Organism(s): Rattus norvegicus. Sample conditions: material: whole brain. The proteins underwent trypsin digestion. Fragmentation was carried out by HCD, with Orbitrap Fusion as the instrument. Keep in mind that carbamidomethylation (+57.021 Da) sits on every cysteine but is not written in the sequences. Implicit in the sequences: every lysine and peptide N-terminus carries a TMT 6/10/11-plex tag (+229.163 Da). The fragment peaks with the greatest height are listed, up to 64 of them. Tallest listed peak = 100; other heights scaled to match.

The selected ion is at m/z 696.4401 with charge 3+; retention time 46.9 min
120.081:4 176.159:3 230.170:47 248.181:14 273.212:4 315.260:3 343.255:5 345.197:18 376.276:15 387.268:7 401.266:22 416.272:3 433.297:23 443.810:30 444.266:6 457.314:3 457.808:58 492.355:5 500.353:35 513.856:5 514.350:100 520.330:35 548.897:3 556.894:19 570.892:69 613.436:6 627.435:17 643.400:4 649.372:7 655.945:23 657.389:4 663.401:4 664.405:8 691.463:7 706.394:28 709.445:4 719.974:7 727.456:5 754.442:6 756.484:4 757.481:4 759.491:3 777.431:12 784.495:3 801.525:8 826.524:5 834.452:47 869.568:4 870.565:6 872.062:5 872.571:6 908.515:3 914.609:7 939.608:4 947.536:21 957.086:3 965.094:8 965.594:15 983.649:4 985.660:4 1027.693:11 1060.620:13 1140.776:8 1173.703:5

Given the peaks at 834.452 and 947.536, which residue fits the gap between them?
A gap of 113.084 fits leucine or isoleucine (L/I), residue mass 113.084.

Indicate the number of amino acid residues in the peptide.
A total of 14 residues.

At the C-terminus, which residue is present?
K (lysine).

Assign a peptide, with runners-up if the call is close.
DVKLLLLGAGESGK - very strong

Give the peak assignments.
ion	m/z
whole tag	230.170
b1	345.197
y1	376.276
b3++	401.266
a2	416.272
y2	433.297
b2	444.266
b4++	457.808
b5++	514.350
y3	520.330
b6++	570.892
b7++	627.435
y4	649.372
b8++	655.945
b9++	691.463
y5	706.394
b10++	719.974
y6	777.431
b11++	784.495
b3	801.525
y7	834.452
y13++	872.062
y13++ isotope	872.571
b4	914.609
y8	947.536
b5	1027.693
y9	1060.620
b6	1140.776
y10	1173.703
Probable co-eluting peptide: TPLVSVLLEGPPHSGK/3 at m/z 697.09, with y4 657.389, b5 727.456, y5 754.442, b6 826.524, y7 908.515, b7 939.608